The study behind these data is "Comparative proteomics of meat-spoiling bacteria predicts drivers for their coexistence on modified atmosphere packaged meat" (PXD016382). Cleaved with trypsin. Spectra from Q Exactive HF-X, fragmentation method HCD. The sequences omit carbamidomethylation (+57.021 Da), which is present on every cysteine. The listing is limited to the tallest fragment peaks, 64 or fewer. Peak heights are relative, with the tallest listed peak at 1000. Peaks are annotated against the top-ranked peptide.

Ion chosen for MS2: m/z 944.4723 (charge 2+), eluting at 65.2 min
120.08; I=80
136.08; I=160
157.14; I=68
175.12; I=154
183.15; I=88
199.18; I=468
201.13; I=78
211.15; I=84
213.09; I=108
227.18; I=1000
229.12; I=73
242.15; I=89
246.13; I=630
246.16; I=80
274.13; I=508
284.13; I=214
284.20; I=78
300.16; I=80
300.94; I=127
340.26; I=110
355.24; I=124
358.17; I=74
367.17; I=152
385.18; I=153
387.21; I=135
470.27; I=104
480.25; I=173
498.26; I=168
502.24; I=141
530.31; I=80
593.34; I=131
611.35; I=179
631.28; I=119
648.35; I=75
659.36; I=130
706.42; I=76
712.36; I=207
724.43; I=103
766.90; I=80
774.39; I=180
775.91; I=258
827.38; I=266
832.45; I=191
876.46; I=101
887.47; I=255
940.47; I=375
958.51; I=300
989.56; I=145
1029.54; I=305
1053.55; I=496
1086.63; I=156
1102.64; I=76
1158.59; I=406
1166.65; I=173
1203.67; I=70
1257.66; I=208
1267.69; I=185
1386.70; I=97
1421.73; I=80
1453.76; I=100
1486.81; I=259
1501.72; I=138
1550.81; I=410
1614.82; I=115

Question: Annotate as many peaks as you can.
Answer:
175.12  y1 +R
246.16  y2 +A
530.31  y5 +ANV
659.36  y6 +E
774.39  y7 +D
887.47  y8 +L
958.51  y9 +A
1029.54  y10 +A
1158.59  y11 +E
1257.66  y12 +V
1386.70  y13 +E
1501.72  y14 +D
1614.82  y15 +L
274.13  b2 +CI
387.21  b3 +L
502.24  b4 +D
631.28  b5 +E
246.13  a2
300.16  int. VEA
358.17  int. LDE

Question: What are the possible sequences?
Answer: {"CILDEVEAALDEANVAR": "very high"}

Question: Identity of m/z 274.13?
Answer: The ion observed at m/z 274.13 is b2. It represents the first 2 residues (CI), charge 1+.

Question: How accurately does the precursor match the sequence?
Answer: A theoretical m/z of 944.4595 puts the error at +13.6 ppm.

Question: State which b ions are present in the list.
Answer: b2, b3, b4 and b5.

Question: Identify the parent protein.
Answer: Chromosome partition protein Smc (smc, A0AAW8R7D9, Carnobacterium divergens), residues 1115 to 1131 (not unique: other genes encoding it, 1).